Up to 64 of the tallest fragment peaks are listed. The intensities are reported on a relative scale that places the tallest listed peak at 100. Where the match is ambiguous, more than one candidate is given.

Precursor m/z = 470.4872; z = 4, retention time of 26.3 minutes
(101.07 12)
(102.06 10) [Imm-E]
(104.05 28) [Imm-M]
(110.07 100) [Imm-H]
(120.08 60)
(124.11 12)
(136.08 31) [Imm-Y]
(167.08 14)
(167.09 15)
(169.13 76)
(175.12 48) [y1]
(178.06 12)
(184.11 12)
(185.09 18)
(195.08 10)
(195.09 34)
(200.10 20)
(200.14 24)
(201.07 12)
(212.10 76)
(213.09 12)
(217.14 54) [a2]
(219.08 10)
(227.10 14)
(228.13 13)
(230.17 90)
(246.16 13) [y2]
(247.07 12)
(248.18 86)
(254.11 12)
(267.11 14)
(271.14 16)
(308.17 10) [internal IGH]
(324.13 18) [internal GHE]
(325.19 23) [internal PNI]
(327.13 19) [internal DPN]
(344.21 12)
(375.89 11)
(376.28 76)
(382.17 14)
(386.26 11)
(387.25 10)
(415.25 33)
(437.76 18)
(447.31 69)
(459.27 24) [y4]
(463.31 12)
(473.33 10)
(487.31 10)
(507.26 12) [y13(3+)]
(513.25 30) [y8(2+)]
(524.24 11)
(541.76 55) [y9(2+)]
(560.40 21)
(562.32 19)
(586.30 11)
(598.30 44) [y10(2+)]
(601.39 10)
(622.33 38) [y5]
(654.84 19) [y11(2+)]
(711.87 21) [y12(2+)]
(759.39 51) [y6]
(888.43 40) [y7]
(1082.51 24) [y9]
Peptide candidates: {"IMDPNIIGHEHYNVAR": "99%"}
Chemical formula: C82H127N25O24S | Calculated monoisotopic mass: 1877.9207 Da | Explained intensity: 41% | Protein match: ATP synthase subunit beta (ATPase, A0AAF0Z413) | Location: 404-419 | Order taken from the database: I1-D3, N13-V14

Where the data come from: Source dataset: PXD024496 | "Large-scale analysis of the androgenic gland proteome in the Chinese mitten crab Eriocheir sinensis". Sample from Eriocheir sinensis. Sample details: material: androgenic gland. Proteins were cut into peptides with trypsin. MS instrument: Q Exactive HF | fragmentation: HCD.